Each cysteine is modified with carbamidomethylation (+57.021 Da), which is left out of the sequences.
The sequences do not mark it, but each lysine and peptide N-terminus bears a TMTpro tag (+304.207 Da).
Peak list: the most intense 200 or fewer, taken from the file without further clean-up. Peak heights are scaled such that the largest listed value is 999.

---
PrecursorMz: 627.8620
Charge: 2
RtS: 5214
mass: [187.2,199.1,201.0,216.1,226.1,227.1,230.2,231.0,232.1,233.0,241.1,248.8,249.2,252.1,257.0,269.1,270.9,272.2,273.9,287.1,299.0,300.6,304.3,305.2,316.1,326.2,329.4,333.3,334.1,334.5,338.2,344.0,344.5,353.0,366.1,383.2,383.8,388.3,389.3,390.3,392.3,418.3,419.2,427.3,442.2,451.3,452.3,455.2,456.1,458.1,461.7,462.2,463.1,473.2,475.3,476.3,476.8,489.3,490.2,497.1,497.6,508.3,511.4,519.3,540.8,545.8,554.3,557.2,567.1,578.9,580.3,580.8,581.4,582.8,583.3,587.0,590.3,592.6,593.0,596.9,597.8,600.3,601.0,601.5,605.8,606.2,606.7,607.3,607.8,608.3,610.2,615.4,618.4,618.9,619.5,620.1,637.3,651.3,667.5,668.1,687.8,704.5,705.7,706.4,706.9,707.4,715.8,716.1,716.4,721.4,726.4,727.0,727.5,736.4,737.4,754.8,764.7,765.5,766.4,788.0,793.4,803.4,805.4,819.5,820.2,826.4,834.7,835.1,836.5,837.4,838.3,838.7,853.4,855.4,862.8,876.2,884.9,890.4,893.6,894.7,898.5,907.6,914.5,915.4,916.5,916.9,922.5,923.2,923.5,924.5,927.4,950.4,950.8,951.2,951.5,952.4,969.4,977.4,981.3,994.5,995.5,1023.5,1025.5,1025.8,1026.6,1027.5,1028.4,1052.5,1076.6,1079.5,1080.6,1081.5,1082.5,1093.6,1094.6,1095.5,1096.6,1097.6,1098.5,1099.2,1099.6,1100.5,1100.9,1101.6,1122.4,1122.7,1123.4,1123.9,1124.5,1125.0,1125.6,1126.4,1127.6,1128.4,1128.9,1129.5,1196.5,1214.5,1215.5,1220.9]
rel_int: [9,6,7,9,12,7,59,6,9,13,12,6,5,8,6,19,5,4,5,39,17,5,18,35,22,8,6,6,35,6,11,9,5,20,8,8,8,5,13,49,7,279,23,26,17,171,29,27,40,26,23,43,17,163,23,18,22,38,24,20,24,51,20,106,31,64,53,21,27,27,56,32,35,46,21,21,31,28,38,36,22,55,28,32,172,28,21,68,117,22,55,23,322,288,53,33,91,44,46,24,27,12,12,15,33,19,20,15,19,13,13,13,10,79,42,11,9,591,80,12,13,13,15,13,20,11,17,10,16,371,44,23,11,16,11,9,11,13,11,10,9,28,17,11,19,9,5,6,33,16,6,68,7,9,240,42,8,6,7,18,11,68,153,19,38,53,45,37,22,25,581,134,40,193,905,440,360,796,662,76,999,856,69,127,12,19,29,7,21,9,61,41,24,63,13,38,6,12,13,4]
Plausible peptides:
1. LTVFWER	secure
Modifications: only the fixed ones | Calculated mass: 1253.7093 Da | Protein match: DUF3046 domain-containing protein (KY5_5895, A0A291QHJ1) | Organism: Streptomyces formicae | Neutral mass: 1253.709 Da
Ions assigned: 490.2 y3, 637.3 y4, 736.4 y5, 837.4 y6, 418.3 b1, 519.3 b2, 618.4 b3, 765.5 b4, 951.5 b5, 1080.6 b6, 287.1 y2-NH3, 473.2 y3-NH3, 600.3 b3-H2O, 390.3 a1, 590.3 a3, 923.5 a5, 618.9 prec-H2O²⁺, 766.4 b4+i, 838.3 y6+i, 952.4 b5+i, 1081.5 b6+i

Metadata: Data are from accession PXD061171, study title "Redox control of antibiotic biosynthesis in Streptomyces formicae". The specimen is from Streptomyces formicae. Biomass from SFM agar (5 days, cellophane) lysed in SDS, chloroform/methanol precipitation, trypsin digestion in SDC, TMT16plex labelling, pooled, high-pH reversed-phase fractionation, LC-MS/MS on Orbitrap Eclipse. Digestion of the proteins employed trypsin. Fragment spectra were generated by CID and measured on Orbitrap Eclipse. Low-resolution MS/MS; allow 0.5 m/z on fragment masses.